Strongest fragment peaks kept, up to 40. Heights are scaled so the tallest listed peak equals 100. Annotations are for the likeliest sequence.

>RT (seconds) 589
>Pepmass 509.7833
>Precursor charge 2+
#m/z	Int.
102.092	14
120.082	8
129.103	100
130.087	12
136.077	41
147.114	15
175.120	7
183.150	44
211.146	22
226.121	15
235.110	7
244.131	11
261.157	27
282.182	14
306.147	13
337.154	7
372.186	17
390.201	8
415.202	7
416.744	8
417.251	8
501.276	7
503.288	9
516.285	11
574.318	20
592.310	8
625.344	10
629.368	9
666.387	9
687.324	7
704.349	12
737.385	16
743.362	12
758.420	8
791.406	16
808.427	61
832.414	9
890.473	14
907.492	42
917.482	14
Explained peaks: -
ID: none found

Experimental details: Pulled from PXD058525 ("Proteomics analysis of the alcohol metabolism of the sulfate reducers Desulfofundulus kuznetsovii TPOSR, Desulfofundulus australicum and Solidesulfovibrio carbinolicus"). Conditions of this sample: material: cells; genotype: wild type; treatment: electron donor: ethanol; dose: 20 mM; medium: sulfate basal medium with cobalt and vitamin B12; time: mid-exponential phase. Proteins were cut into peptides with trypsin. Which instrument and fragmentation? Orbitrap Exploris 480 and HCD.